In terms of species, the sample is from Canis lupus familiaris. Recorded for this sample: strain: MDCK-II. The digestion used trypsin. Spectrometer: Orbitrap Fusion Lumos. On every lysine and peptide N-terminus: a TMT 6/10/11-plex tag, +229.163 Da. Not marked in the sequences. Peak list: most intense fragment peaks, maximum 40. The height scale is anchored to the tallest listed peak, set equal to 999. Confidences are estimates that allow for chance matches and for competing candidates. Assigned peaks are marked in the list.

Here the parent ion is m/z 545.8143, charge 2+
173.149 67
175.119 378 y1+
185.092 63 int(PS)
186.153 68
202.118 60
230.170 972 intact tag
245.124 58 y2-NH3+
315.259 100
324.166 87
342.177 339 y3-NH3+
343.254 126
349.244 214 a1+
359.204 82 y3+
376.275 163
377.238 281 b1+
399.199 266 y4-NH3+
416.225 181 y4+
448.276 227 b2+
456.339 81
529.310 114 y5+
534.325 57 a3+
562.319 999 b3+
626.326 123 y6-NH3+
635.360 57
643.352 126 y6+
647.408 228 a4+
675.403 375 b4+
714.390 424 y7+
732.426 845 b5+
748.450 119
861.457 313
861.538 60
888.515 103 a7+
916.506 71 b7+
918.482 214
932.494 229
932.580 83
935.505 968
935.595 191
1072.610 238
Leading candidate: FANLGPSR
Assignment confidence: 99%
PTMs: only the fixed ones | Error: +0.6 ppm | Share of listed intensity explained: 67% | Precursor neutral mass: 1089.614 Da